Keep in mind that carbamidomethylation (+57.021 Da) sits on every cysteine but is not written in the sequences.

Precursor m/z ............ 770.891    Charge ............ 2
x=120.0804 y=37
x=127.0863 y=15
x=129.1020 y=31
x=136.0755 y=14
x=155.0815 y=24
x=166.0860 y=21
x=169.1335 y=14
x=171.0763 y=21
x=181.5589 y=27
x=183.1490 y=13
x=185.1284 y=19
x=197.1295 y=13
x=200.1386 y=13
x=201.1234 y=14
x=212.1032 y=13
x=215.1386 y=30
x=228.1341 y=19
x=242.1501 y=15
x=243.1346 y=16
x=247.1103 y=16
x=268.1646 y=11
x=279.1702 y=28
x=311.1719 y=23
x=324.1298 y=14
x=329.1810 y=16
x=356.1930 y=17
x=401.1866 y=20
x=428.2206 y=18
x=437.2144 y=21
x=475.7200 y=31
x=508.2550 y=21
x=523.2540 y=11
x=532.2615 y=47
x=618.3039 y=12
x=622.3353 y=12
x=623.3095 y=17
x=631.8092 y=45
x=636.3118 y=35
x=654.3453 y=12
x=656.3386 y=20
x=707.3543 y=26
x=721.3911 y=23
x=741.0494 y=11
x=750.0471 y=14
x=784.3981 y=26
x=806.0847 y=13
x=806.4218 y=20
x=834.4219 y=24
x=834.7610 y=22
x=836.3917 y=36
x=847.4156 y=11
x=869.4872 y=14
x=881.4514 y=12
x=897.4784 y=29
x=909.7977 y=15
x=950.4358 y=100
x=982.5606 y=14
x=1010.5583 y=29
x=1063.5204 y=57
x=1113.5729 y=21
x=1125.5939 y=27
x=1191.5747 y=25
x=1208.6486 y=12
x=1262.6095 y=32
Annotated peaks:
166.0860: y1 +F
279.1702: y2 +L
324.1298: b3 +DAH
437.2144: b4 +L
508.2550: b5 +A
636.3118: b6 +Q
707.3543: b7 +A
836.3917: b8 +E
950.4358: b9 +N
475.7200: b9(2+)
1063.5204: b10 +L
532.2615: b10(2+)
1191.5747: b11 +Q
1262.6095: b12 +A
631.8092: b12(2+)
618.3039: b6-H2O
523.2540: b10-H2O(2+)
185.1284: int LA
200.1386: int NL-CO
228.1341: int NL
242.1501: int LQ
356.1930: int NLQ
120.0804: imm(F)
Peptide call: DAHLAQAENLQALF (very high)
Monoisotopic mass: 1539.7682 Da | Explained intensity: 48% | Backbone bonds with an ion: 11 of 13 | Observed mass: 1539.767 Da | Residues the ladder does not order: D1-H3

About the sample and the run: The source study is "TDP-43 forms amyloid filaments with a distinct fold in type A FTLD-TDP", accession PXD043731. The analysed material came from Homo sapiens. Sarkosyl-insoluble, pronase-treated TDP-43 filaments dissolved in HFIP, reduced, alkylated, chymotrypsin-digested, STAGE-tip fractionated; nanoLC C18 (HSS T3) on Orbitrap Eclipse, DDA HCD MS2. Enzyme used for proteolysis: chymotrypsin. Instrument: Orbitrap Eclipse; fragmentation: HCD.